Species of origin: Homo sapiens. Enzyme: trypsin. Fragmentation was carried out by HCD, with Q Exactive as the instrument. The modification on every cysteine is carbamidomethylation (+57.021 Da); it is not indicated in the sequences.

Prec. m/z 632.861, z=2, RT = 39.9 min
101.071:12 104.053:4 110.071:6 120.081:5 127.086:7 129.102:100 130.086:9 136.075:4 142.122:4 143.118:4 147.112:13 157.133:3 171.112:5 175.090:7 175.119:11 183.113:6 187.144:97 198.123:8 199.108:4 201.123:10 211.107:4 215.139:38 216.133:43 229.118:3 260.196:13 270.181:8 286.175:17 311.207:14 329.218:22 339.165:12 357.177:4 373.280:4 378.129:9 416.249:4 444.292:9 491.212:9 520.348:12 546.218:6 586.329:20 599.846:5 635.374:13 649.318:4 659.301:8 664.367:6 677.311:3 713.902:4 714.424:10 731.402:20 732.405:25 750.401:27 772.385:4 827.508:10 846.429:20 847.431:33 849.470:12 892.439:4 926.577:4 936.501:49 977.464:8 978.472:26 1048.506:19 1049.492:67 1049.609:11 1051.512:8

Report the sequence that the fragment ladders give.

The precursor appears at m/z 632.861 with charge 2+; its neutral mass is 1263.707 Da.

y ladder, read from the C-terminal end, beginning with water plus a proton (19.018):
y1 147.112: +128.094 = K
y2 260.196: +113.084 = L/I
y3 373.280: +113.084 = L/I
y4 520.348: +147.068 = F
y5 635.374: +115.026 = D
y6 750.401: +115.027 = tentatively D
y7 849.470: +99.069 = V
y8 936.501: +87.031 = S
Last y -> MH+ (whole peptide): 328.21 = a gap that this step does not resolve

Reading the b ions from the N-terminus, with a proton (1.007) as the start:
b2 216.133: +215.126 = a gap (could be K + S, in either order)
b3 329.218: +113.085 = L/I
b4 416.249: +87.031 = S
b(n) 892.439: +476.190 = a gap that this step does not resolve
Remainder from the last b ion to MH+ minus water: 354.27 = a gap that this step does not resolve

Result: [gap 215.126]LSV[gap 115.027]DFLLK, incomplete where a mass is shown. Mass does not tell L from I, so L stands for either.

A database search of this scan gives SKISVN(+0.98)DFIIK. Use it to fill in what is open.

Gap 215.126 -> SK (215.127)
Gap 115.027 -> N(+0.98) (115.027)
The peptide's calculated mass is 1263.707 Da.

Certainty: very high
Peak annotations: imm F at 120.081 | y1-H2O at 129.102 | y1-NH3 at 130.086 | y1 at 147.112 | b2-H2O at 198.123 | b2-NH3 at 199.108 | b2 at 216.133 | y2 at 260.196 | b3-H2O at 311.207 | b3 at 329.218 | y3 at 373.280 | internal-N(+0.98)DF at 378.129 | b4 at 416.249 | internal-N(+0.98)DFI at 491.212 | y4 at 520.348 | y5 at 635.374 | y6 at 750.401 | y7 at 849.470 | b8 at 892.439 | y8 at 936.501